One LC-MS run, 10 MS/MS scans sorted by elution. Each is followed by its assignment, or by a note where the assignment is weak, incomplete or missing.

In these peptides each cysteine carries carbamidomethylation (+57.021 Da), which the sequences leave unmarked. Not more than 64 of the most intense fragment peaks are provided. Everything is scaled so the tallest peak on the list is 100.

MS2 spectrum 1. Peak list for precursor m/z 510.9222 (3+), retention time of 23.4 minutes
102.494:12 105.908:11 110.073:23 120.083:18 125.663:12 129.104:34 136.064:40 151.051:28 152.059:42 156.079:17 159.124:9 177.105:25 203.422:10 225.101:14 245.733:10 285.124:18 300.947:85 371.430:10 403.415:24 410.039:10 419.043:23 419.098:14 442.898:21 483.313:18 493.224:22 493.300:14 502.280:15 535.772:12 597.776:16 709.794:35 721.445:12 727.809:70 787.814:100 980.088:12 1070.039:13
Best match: no confident match

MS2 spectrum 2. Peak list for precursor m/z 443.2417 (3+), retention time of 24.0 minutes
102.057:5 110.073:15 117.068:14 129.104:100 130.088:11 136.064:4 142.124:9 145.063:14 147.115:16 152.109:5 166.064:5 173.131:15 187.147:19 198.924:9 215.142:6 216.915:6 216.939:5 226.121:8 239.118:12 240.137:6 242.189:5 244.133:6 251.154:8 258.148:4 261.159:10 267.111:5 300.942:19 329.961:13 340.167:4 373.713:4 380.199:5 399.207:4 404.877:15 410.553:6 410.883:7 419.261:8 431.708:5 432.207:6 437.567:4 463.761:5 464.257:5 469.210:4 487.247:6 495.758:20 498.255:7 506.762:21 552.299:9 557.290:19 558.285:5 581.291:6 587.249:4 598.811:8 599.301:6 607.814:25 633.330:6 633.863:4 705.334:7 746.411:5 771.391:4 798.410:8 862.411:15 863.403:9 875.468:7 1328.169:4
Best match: LTTHELDKENK 98%
Bond coverage: 7 of 10
Explained peaks:
ion	m/z
immonium E	102.057
immonium H	110.073
y1-H2O	129.104
y1-NH3	130.088
y1	147.115
a2	187.147
b2	215.142
y2-NH3	244.133
y2	261.159
TTH internal	340.167
y6 2+	373.713
HEL internal	380.199
precursor-NH3 3+	437.567
TTHE internal	469.210
y8-NH3 2+	498.255
y8 2+	506.762
y9 2+	557.290
y10-H2O 2+	598.811
y10-NH3 2+	599.301
y10 2+	607.814
y5	633.330
y6	746.411

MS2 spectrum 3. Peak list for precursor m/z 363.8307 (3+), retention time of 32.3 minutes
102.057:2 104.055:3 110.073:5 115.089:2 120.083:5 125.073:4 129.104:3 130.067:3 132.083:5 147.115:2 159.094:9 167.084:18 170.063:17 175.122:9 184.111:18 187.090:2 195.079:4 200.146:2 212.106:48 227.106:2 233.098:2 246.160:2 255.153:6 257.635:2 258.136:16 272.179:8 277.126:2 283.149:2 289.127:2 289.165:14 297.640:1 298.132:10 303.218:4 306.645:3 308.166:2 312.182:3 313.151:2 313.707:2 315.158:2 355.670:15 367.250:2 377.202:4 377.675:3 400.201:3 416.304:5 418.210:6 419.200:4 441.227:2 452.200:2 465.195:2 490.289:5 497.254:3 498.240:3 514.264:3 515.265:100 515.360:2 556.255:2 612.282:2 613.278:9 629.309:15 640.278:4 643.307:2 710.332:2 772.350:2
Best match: WMEEHMAR 90%
Bond coverage: 7 of 7
Explained peaks:
ion	m/z
immonium E	102.057
immonium M	104.055
immonium H	110.073
immonium W	159.094
y1	175.122
y2	246.160
y4 2+	257.635
y5-H2O 2+	313.151
y3	377.202
y6-H2O 2+	377.675
y7 2+	452.200
y4	514.264
y5	643.307
y6	772.350

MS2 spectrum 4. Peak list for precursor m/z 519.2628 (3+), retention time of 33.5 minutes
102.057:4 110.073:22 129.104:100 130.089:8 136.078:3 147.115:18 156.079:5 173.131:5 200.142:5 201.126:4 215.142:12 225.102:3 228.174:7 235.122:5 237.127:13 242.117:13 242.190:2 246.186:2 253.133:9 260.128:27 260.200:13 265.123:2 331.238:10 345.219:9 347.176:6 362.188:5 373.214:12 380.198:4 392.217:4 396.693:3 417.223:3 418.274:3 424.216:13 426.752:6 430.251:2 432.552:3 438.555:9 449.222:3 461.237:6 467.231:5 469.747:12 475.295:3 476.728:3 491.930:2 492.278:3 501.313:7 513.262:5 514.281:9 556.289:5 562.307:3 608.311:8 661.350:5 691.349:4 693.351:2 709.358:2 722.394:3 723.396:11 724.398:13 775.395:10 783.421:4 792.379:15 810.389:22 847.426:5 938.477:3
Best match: EIHSLEPGHYM(ox)VK 99%
Bond coverage: 8 of 12
Explained peaks:
ion	m/z
a1	102.057
immonium H	110.073
y1-H2O	129.104
y1-NH3	130.089
immonium Y	136.078
y1	147.115
a2	215.142
y2-H2O	228.174
y2	246.186
y5 2+	347.176
b3-H2O	362.188
b3	380.198
y7-CH4SO 2+	392.217
y7 2+	424.216
y11 3+	438.555
b4-H2O	449.222
b4	467.231
precursor-H2O 3+	513.262
y4	556.289
b5-H2O	562.307
b6-H2O	691.349
y5	693.351
b6	709.358
y7-CH4SO	783.421
y7	847.426

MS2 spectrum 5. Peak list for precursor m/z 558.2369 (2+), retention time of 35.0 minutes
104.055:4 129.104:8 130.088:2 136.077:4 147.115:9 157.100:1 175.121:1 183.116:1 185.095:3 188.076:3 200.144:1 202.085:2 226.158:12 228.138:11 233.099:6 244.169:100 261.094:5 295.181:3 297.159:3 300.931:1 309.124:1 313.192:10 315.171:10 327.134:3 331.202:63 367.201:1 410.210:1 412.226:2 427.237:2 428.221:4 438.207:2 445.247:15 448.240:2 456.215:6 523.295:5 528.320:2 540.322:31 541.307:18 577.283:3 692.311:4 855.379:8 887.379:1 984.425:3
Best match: MEYDEAMAR 90%
Bond coverage: 6 of 8
Explained peaks:
ion	m/z
immonium M	104.055
immonium Y	136.077
y1	175.121
a2	233.099
b2	261.094
y4	448.240
y5	577.283
y6	692.311
y7	855.379
y8	984.425

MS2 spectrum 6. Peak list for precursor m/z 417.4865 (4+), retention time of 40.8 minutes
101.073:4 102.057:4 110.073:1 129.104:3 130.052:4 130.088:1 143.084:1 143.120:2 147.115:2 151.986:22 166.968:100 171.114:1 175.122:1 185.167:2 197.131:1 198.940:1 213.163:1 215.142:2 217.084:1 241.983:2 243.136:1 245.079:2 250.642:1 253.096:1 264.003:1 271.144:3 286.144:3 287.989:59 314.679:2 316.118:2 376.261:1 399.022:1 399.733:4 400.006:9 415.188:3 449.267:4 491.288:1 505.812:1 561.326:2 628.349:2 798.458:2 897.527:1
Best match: VADEIEIVGIHDTKK 90%
Bond coverage: 10 of 14
Explained peaks:
ion	m/z
immonium E	102.057
immonium H	110.073
y1-H2O	129.104
y1-NH3	130.088
a2	143.120
y1	147.115
b2	171.114
b3	286.144
y5 2+	314.679
y3	376.261
y7 2+	399.733
b4	415.188
y8 2+	449.267
y4	491.288
y9 2+	505.812
y10-H2O 2+	561.326
y5	628.349
y7	798.458
y8	897.527

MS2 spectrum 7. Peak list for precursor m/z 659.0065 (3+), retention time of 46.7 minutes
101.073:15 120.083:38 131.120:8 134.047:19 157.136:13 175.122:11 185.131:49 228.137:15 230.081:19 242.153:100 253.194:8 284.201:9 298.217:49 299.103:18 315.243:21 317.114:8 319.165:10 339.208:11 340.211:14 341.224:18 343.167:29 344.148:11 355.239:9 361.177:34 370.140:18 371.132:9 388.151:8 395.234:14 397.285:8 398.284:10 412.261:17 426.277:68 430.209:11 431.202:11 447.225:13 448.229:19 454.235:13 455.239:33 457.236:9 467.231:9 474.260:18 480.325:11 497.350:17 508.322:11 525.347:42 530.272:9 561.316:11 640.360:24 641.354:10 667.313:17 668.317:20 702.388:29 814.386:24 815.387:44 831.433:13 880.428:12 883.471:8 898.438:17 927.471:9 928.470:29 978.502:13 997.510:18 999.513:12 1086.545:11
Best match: SILSHSDSAVFEGIQQEK 60%
Explained peaks:
ion	m/z
immonium Q	101.073
immonium F	120.083
y6	702.388
y7	831.433
b9-H2O	880.428
b9	898.438
y8	978.502
b10	997.510
Looks chimeric with: DNSALFAEYER, charge 2, m/z 657.81; its peaks: y1 175.122, b2 230.081, b3 317.114, b4 388.151, y3 467.231, y5 667.313, y6 814.386, y7 927.471

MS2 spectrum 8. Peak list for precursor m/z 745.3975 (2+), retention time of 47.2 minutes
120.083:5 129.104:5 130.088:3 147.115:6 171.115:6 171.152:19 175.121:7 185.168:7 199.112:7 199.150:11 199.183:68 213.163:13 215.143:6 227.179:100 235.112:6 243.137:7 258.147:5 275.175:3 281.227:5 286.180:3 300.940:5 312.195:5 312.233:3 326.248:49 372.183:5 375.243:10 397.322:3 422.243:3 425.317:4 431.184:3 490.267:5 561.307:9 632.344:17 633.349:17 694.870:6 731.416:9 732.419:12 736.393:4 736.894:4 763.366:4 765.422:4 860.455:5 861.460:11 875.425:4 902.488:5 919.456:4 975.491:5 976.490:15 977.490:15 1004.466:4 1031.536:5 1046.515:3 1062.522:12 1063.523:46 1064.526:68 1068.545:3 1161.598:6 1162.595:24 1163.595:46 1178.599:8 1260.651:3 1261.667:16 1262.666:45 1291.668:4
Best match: TPIFEHTELFQK 90%
Bond coverage: 9 of 11
Explained peaks:
ion	m/z
immonium F	120.083
y1-H2O	129.104
y1-NH3	130.088
y1	147.115
a2	171.115
b2	199.112
y2-NH3	258.147
y2	275.175
b3	312.195
y3	422.243
y11 2+	694.870
precursor-H2O 2+	736.393
precursor-NH3 2+	736.894
y6	765.422
y7	902.488
y8	1031.536
b9	1068.545
y9	1178.599
y10	1291.668
Looks chimeric with: IIVVSDEVAADTVR, charge 2, m/z 743.92; its peaks: y1 175.121, b2 227.179, b3 326.248, b4 425.317, y4 490.267, y5 561.307, y6 632.344, y7 731.416, y8 860.455, y9 975.491, y10 1062.522, y12 1260.651

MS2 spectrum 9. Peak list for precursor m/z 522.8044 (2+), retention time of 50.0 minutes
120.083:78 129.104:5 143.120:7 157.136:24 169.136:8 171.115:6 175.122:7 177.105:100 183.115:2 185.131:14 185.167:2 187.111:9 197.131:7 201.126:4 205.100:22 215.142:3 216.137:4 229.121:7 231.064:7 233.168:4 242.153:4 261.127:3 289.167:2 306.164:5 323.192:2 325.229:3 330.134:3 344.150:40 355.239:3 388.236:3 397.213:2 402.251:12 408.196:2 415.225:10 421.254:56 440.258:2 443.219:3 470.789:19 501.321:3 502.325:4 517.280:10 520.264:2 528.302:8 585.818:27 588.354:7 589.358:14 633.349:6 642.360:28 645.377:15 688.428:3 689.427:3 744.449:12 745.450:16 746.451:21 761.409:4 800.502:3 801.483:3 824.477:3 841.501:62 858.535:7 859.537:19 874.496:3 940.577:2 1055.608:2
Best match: AVIQIVDMR 90%
Bond coverage: 6 of 8
Explained peaks:
ion	m/z
a2	143.120
b2	171.115
y1	175.122
y2	306.164
y4	520.264
y5	633.349
y6	761.409
y7	874.496

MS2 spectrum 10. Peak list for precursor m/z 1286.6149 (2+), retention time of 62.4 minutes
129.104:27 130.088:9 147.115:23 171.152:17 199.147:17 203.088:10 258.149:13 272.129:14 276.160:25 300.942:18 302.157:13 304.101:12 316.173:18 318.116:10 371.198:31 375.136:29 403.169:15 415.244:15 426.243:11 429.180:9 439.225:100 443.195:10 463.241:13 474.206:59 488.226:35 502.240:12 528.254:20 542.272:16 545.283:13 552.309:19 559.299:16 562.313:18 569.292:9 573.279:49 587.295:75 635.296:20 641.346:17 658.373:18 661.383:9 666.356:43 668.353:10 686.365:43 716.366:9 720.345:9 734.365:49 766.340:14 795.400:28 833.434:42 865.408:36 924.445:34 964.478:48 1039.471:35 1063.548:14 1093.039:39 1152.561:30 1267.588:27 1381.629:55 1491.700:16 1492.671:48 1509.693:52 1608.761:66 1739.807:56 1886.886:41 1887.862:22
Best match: VVGDMALFMVQNDLDEENIYEK 99%
Bond coverage: 19 of 21
Explained peaks:
ion	m/z
y1-H2O	129.104
y1-NH3	130.088
y1	147.115
a2	171.152
b2	199.147
MA internal	203.088
y2-H2O	258.149
VGD internal	272.129
y2	276.160
GDM internal	304.101
MAL internal	316.173
DMA internal	318.116
b4	371.198
GDMA internal	375.136
VGDM internal	403.169
y3	439.225
b5	502.240
a6	545.283
y4	552.309
b6	573.279
a7	658.373
y5	666.356
b7-H2O	668.353
b7	686.365
y6	795.400
b8	833.434
y7	924.445
b9	964.478
y8	1039.471
b10	1063.548
y9	1152.561
y10	1267.588
y11	1381.629
y12-NH3	1492.671
y12	1509.693
y13	1608.761
y14	1739.807
y15	1886.886

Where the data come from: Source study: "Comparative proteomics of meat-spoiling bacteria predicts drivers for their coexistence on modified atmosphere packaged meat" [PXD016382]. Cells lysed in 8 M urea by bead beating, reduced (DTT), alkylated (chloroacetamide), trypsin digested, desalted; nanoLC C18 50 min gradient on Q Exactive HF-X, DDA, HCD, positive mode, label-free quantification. The peptides come from proteins digested with trypsin. Which instrument and fragmentation? Q Exactive HF-X and HCD.